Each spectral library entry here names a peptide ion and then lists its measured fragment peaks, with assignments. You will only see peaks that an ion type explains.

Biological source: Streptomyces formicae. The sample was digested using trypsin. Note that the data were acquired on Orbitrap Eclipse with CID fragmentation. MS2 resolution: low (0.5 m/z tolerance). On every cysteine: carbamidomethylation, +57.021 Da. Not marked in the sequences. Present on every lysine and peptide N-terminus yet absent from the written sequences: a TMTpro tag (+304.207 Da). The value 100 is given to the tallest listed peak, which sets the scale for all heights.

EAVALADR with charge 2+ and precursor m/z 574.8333
175.09 ... 22 = y1
344.15 ... 7 = y3-NH3
434.26 ... 21 = b1
505.28 ... 8 = b2
545.31 ... 9 = y5
565.78 ... 33 = precursor-H2O++
604.33 ... 20 = b3
644.37 ... 6 = y6
675.35 ... 27 = b4
715.38 ... 26 = y7
788.51 ... 26 = b5
859.49 ... 12 = b6
974.54 ... 100 = b7
ID confidence: strong

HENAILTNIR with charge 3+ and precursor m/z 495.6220
343.15 ... 30 = b3++
378.67 ... 100 = b4++
426.18 ... 36 = b5-H2O++
435.22 ... 51 = b5++
442.27 ... 17 = b1
486.29 ... 14 = y4-NH3
489.65 ... 39 = precursor-H2O+++
503.23 ... 31 = y4
522.36 ... 16 = y9++
616.35 ... 81 = y5
617.30 ... 18 = y5 M+1
668.32 ... 11 = b3-NH3
729.45 ... 24 = y6
730.35 ... 8 = y6 M+1
756.39 ... 8 = b4
800.38 ... 7 = y7
ID confidence: very strong

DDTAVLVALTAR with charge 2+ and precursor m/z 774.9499
420.28 ... 28 = b1
460.19 ... 32 = y4
531.31 ... 17 = y5
535.24 ... 76 = b2
630.39 ... 10 = y6
707.31 ... 18 = b4
708.27 ... 11 = b4 M+1
743.38 ... 12 = y7
765.89 ... 44 = precursor-H2O++
806.39 ... 28 = b5
842.60 ... 13 = y8
913.55 ... 22 = y9
919.45 ... 33 = b6
1014.56 ... 100 = y10
1018.60 ... 29 = b7
1089.55 ... 17 = b8
1129.58 ... 66 = y11
1130.67 ... 8 = y11 M+1
1202.65 ... 14 = b9
1285.61 ... 9 = b10-H2O
1374.64 ... 9 = b11
ID confidence: very strong

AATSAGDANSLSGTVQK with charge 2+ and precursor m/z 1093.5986
376.21 ... 17 = b1
447.26 ... 13 = b2
451.28 ... 28 = y1
548.36 ... 13 = b3
561.33 ... 6 = y2-H2O
579.37 ... 31 = y2
635.38 ... 17 = b4
678.51 ... 16 = y3
688.30 ... 8 = b5-H2O
706.35 ... 16 = b5
763.41 ... 9 = b6
779.41 ... 9 = y4
836.52 ... 33 = y5
837.51 ... 6 = y5 M+1
878.47 ... 88 = b7
879.40 ... 8 = b7 M+1
905.51 ... 6 = y6-H2O
923.54 ... 58 = y6
924.42 ... 6 = y6 M+1
949.44 ... 22 = b8
1036.58 ... 18 = y7
1063.48 ... 20 = b9
1123.61 ... 24 = y8
1132.40 ... 5 = b10-H2O
1150.58 ... 15 = b10
1151.71 ... 5 = b10 M+1
1237.65 ... 19 = y9
1245.60 ... 29 = b11-H2O
1263.63 ... 32 = b11
1290.64 ... 6 = y10-H2O
1291.63 ... 7 = y10-NH3
1308.72 ... 100 = y10
1309.73 ... 13 = y10 M+1
1332.69 ... 7 = b12-H2O
1350.68 ... 36 = b12
1407.69 ... 9 = b13
1480.77 ... 35 = y12
1481.72 ... 6 = y12 M+1
1490.67 ... 5 = b14-H2O
1508.74 ... 22 = b14
1551.84 ... 15 = y13
1589.70 ... 12 = b15-H2O
1607.77 ... 29 = b15
1620.75 ... 5 = y14-H2O
1638.83 ... 26 = y14
1717.88 ... 6 = b16-H2O
1735.82 ... 41 = b16
1736.79 ... 6 = b16 M+1
1739.88 ... 17 = y15
1793.87 ... 4 = y16-NH3
1810.92 ... 17 = y16
1811.94 ... 6 = y16 M+1
ID confidence: very strong

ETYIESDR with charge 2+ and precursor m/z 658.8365
377.16 ... 16 = y3
434.30 ... 12 = b1
506.20 ... 5 = y4
535.27 ... 5 = b2
649.86 ... 100 = precursor-H2O++
698.32 ... 13 = b3
811.49 ... 16 = b4
883.51 ... 22 = y7
940.54 ... 39 = b5
1009.57 ... 5 = b6-H2O
1027.52 ... 5 = b6
1142.54 ... 65 = b7
1143.65 ... 9 = b7 M+1
ID confidence: very strong